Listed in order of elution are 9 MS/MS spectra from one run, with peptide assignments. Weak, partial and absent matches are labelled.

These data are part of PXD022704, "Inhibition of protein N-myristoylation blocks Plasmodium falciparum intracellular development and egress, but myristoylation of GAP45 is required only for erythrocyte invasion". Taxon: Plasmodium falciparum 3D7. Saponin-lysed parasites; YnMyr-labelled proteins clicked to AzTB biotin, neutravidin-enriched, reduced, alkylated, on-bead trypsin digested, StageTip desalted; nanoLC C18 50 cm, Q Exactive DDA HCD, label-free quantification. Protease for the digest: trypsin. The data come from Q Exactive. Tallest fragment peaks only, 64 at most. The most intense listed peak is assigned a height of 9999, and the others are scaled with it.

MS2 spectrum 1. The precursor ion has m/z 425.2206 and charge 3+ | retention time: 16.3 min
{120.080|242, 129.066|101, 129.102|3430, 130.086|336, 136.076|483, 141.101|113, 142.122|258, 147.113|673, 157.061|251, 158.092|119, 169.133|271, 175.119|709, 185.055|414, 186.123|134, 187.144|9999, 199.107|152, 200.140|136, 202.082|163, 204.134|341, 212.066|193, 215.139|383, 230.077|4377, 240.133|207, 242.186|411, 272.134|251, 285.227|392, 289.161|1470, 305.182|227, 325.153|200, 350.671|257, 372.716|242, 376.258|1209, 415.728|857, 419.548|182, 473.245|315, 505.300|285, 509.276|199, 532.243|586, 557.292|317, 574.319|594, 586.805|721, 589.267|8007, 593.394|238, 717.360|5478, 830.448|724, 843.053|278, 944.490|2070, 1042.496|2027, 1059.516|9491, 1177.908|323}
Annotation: 175.119 is y1; 289.161 is y2; 532.243 is y4; 589.267 is y5; 717.360 is y6; 830.448 is y7; 415.728 is y7^2; 944.490 is y8; 1059.516 is y9; 586.805 is y10^2; 215.139 is b2; 557.292 is b5; 158.092 is y1-NH3; 272.134 is y2-NH3; 350.671 is y6-NH3^2; 1042.496 is y9-NH3; 187.144 is a2; 419.548 is precursor-NH3^3; 186.123 is internal KG; 202.082 is internal N[+0.9840]N-CO; 230.077 is internal N[+0.9840]N; 242.186 is internal LK
Matches: {"TIN[+0.9840]NLKGNENR": "75%", "TINN[+0.9840]LKGNENR": "20%"}
Protein: Multidrug resistance protein 1 (PF3D7_0523000, Q7K6A5) | Position in protein: 604-614

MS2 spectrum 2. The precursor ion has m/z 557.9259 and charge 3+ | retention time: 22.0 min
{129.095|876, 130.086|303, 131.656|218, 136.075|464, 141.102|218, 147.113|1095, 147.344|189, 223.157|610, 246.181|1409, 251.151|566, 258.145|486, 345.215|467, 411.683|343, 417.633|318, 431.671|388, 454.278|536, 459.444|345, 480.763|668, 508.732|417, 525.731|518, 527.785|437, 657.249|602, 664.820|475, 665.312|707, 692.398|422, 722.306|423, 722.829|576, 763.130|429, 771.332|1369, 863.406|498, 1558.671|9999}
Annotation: 147.113 is y1; 246.181 is y2; 454.278 is y4; 527.785 is y9^2; 665.312 is y11^2; 722.829 is y12^2; 1558.671 is y13; 130.086 is y1-NH3; 771.332 is y13-NH3^2; 258.145 is internal EK
Matches: {"INDC[+57.0215]N[+0.9840]VEKDEAHVK": "90%"}
Intensity explained: 64% | Protein: Merozoite surface protein 1 (MSP1, Q8I0U8) | Position in protein: 1525-1538

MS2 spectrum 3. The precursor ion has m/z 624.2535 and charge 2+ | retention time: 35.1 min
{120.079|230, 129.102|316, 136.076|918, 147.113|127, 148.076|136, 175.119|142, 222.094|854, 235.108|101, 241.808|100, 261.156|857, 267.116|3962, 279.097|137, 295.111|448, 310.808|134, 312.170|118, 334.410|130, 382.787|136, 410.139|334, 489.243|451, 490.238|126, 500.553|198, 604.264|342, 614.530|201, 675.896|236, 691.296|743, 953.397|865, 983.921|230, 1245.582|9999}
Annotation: 147.113 is y1; 261.156 is y2; 489.243 is y4; 604.264 is y5; 691.296 is y6; 953.397 is y8; 295.111 is b2; 410.139 is b3; 129.102 is y1-H2O; 267.116 is a2; 235.108 is internal FS; 279.097 is internal YD; 120.079 is immonium F; 136.076 is immonium Y
Matches: {"MYDFSN[+0.9840]NNNK": "90%"}
Intensity explained: 44% | Protein: Phospholipid scramblase (PLSCR, Q8IJH8) | Position in protein: 151-160

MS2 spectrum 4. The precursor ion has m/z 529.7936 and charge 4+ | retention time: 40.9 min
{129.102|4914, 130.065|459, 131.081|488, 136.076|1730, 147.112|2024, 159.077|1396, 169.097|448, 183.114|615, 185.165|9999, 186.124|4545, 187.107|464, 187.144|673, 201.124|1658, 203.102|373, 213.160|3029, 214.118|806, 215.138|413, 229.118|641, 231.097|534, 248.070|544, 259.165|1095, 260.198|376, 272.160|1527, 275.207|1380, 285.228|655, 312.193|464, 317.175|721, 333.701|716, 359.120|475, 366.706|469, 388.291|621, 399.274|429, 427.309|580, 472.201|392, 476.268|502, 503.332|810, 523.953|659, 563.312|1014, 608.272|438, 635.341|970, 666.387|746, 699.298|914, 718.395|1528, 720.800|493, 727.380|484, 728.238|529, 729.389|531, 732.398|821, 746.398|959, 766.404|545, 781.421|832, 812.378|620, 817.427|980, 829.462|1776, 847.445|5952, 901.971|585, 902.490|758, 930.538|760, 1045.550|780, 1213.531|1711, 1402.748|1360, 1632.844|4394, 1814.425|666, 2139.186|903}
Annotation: 147.112 is y1; 275.207 is y2; 388.291 is y3; 746.398 is y6; 930.538 is y8; 1045.550 is y9; 1402.748 is y12; 766.404 is y13^2; 1632.844 is y14; 901.971 is y16^2; 635.341 is y17^3; 213.160 is b2; 129.102 is y1-H2O; 185.165 is a2; 272.160 is internal ITG; 359.120 is internal NDE; 472.201 is internal LNDE
Matches: {"VITGLTETQKN[+0.9840]ALNDEIKK": "95%"}
Intensity explained: 44% | Protein: Merozoite surface protein 1 (MSP1, Q8I0U8) | Position in protein: 1028-1046

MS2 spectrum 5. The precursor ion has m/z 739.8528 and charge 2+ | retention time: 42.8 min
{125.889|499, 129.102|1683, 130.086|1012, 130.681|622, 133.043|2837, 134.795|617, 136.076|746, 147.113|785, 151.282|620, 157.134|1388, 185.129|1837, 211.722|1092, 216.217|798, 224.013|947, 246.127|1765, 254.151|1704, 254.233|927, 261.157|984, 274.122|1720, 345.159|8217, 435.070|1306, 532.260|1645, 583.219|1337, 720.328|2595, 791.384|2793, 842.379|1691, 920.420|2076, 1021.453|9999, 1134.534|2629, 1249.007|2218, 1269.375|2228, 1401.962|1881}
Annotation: 147.113 is y1; 720.328 is y6; 791.384 is y7; 920.420 is y8; 1021.453 is y9; 1134.534 is y10; 185.129 is b2; 345.159 is b3; 129.102 is y1-H2O; 130.086 is y1-NH3; 157.134 is a2; 246.127 is internal C[+57.0215]L-CO; 274.122 is internal C[+57.0215]L; 133.043 is immonium C(cam)
Matches: {"IAC[+57.0215]LTEANC[+57.0215]N[+0.9840]ALK": "50%", "IAC[+57.0215]LTEAN[+0.9840]C[+57.0215]NALK": "45%"}
Protein: VFT protein (PF3D7_0606800, C6KSR6) | Position in protein: 225-237

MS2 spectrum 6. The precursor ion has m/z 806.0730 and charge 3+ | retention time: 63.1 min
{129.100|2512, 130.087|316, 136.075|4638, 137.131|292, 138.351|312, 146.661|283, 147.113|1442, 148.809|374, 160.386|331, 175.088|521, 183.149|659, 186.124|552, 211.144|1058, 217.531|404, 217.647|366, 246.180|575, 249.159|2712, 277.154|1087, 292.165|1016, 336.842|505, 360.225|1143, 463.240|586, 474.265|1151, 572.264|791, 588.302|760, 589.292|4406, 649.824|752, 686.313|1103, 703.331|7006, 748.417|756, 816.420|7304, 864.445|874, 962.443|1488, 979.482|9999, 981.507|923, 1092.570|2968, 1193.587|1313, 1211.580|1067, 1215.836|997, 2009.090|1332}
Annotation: 147.113 is y1; 246.180 is y2; 360.225 is y3; 474.265 is y4; 589.292 is y5; 703.331 is y6; 816.420 is y7; 979.482 is y8; 1092.570 is y9; 277.154 is b2; 864.445 is b8; 130.087 is y1-NH3; 572.264 is y5-NH3; 686.313 is y6-NH3; 962.443 is y8-NH3; 249.159 is a2; 292.165 is internal YK; 136.075 is immonium Y
Matches: {"IYKTEGTAMESLLYLNN[+0.9840]NNVK": "55%", "IYKTEGTAMESLLYLN[+0.9840]NNNVK": "30%", "IYKTEGTAMESLLYLNNN[+0.9840]NVK": "10%"}
Protein: Merozoite surface protein P92 (PF92, Q8ID66) | Position in protein: 656-676

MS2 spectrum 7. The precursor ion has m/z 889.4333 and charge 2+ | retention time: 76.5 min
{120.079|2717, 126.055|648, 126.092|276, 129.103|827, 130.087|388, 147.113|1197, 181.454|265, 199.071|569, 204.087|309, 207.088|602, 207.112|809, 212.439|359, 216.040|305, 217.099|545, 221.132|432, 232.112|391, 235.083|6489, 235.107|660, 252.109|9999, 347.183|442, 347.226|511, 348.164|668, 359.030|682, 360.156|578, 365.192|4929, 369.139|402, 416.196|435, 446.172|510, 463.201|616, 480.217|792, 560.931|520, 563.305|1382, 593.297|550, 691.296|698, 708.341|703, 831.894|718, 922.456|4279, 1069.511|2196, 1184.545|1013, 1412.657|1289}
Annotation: 147.113 is y1; 347.226 is y3; 563.305 is y5; 922.456 is y8; 1069.511 is y9; 1184.545 is y10; 1412.657 is y12; 831.894 is y14^2; 252.109 is b2; 365.192 is b3; 480.217 is b4; 593.297 is b5; 708.341 is b6; 129.103 is y1-H2O; 130.087 is y1-NH3; 235.083 is b2-NH3; 347.183 is b3-H2O; 348.164 is b3-NH3; 463.201 is b4-NH3; 691.296 is b6-NH3; 360.156 is internal DFP; 120.079 is immonium F
Matches: {"NHIDLDFPFDTDTVK isolated at M+1": "90%"}
Intensity explained: 83% | Protein: Merozoite surface protein P92 (PF92, Q8ID66) | Position in protein: 484-498

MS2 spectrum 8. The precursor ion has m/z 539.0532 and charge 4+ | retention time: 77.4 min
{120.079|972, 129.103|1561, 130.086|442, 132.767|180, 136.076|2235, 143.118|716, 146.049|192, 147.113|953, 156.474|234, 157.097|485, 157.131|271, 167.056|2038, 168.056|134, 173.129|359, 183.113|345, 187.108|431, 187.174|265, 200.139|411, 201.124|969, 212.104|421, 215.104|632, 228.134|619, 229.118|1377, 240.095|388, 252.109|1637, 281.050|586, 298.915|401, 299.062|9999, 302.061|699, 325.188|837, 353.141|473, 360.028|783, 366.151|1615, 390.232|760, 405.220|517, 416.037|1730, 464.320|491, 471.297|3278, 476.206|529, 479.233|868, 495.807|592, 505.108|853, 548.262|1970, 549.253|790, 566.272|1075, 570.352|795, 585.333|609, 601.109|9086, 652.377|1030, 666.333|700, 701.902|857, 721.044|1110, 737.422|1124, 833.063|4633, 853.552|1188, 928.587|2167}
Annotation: 147.113 is y1; 471.297 is y4; 570.352 is y5; 853.552 is y8; 495.807 is y9^2; 652.377 is y12^2; 701.902 is y13^2; 737.422 is y14^2; 252.109 is b2; 366.151 is b3; 479.233 is b4; 566.272 is b5; 129.103 is y1-H2O; 130.086 is y1-NH3; 548.262 is b5-H2O; 325.188 is internal PNI
Matches: {"NHNISIAVDTPHGLLVPNIK isolated at M+1": "99%"}
Intensity explained: 28% | Protein: Dihydrolipoamide acetyltransferase component of pyruvate dehydrogenase complex (PF3D7_0303700, O97227) | Position in protein: 300-319

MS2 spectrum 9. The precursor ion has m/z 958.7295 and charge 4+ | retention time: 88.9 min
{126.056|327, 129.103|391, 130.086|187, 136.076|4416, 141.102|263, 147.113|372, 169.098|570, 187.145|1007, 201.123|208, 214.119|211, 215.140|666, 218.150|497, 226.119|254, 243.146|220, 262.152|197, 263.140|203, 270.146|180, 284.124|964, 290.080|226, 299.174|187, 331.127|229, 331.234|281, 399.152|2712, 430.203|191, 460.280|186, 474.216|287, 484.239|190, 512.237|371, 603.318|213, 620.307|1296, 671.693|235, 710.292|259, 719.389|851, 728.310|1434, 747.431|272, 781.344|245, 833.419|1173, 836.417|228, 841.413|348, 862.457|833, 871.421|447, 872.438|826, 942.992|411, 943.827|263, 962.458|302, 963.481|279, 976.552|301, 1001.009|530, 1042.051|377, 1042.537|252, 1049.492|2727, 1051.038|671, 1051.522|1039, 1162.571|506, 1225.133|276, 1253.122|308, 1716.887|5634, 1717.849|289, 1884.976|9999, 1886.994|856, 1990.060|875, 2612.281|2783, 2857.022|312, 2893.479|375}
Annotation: 147.113 is y1; 218.150 is y2; 331.234 is y3; 460.280 is y4; 620.307 is y5; 833.419 is y7; 962.458 is y8; 1049.492 is y9; 1162.571 is y10; 215.140 is b2; 1042.051 is b18^2; 129.103 is y1-H2O; 130.086 is y1-NH3; 201.123 is y2-NH3; 187.145 is a2; 331.127 is internal SEN; 136.076 is immonium Y
Matches: {"TLVNKYPQIDFQTANHLVSNYGYLSENVC[+57.0215]ELAK isolated at M+3": "60%", "TLVNKYPQIDFQTANHLVSN[+0.9840]YGYLSENVC[+57.0215]ELAK isolated at M+2": "10%", "TLVN[+0.9840]KYPQIDFQTANHLVSNYGYLSENVC[+57.0215]ELAK isolated at M+2": "5%", "TLVNKYPQIDFQTAN[+0.9840]HLVSNYGYLSENVC[+57.0215]ELAK isolated at M+2": "5%"}
Protein: Glycerol-3-phosphate dehydrogenase (PF3D7_0306400, O97245) | Position in protein: 530-562